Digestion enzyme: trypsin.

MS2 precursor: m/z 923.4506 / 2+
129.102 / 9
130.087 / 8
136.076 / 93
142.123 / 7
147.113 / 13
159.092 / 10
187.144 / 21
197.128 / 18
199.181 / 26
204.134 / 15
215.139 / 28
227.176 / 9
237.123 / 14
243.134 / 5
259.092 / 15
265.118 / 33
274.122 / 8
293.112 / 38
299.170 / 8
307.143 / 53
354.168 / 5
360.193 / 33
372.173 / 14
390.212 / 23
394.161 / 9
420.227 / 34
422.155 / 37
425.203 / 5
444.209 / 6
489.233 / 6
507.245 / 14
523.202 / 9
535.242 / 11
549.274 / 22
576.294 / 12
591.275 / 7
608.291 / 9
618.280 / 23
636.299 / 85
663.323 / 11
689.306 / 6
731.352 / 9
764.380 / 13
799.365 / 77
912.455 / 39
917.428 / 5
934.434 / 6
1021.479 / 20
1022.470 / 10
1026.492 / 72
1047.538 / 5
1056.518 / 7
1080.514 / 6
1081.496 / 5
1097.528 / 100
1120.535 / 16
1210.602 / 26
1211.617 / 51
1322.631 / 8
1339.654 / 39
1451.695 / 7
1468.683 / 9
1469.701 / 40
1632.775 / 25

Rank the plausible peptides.
LTYEELANLYSELC[Carbamidomethyl]K
Match confidence: secure, 99%

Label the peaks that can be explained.
129.102 → y1-H2O
130.087 → y1-NH3
136.076 → imm Y
147.113 → y1
187.144 → a2
197.128 → b2-H2O
215.139 → b2
237.123 → TY-CO internal
243.134 → EL internal
259.092 → EE internal
265.118 → TY internal
274.122 → LC[Carbamidomethyl] internal
293.112 → YE internal
299.170 → LAN internal
307.143 → y2
360.193 → b3-H2O
394.161 → TYE internal
420.227 → y3
422.155 → YEE internal
489.233 → b4-H2O
507.245 → b4
523.202 → TYEE internal
535.242 → YEEL internal
549.274 → y4
618.280 → b5-H2O
799.365 → y6
912.455 → y7
917.428 → b8-NH3
1026.492 → y8
1047.538 → b9
1097.528 → y9
1210.602 → b10
1322.631 → y11-NH3
1339.654 → y11

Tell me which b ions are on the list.
b2, b4, b9 and b10.

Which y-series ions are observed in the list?
y1, y2, y3, y4, y6, y7, y8, y9 and y11.